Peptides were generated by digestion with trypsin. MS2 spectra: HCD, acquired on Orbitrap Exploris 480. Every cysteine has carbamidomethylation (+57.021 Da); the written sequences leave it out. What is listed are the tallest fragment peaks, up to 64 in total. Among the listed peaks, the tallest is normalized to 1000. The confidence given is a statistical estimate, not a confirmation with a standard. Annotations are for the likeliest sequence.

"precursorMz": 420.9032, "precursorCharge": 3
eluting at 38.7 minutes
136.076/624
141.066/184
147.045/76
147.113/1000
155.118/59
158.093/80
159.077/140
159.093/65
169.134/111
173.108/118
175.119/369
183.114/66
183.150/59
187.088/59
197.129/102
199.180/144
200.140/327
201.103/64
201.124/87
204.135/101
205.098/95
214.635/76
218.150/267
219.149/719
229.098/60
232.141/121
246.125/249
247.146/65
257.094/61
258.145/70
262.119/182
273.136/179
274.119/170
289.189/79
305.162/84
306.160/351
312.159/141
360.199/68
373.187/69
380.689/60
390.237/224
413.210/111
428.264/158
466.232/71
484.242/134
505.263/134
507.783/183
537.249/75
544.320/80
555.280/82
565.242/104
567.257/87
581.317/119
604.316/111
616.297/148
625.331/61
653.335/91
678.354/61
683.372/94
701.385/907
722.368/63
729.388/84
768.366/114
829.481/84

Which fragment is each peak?
y(1) +K 147.113; y(2) +A 218.150; y(3) +A 289.189; y(4) +T 390.237; y(5) +D 505.263; y(7) +PV 701.385; y(8) +K 829.481; y(11)++ +GGA 507.783; y(12)++ +F 581.317; b(2) +VF 247.146; y(2)-H2O 200.140; y(2)-NH3 201.124; y(7)-H2O 683.372; a(2) 219.149; int(FGG) 262.119; int(PVD) 312.159; int(PVDTA) 484.242; int(PVDTAA) 555.280

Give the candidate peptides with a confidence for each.
VFGGAKPVDTAAK, 99%

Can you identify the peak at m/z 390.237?
Identity of m/z 390.237: y(4) - the last 4 residues (TAAK), charge 1+.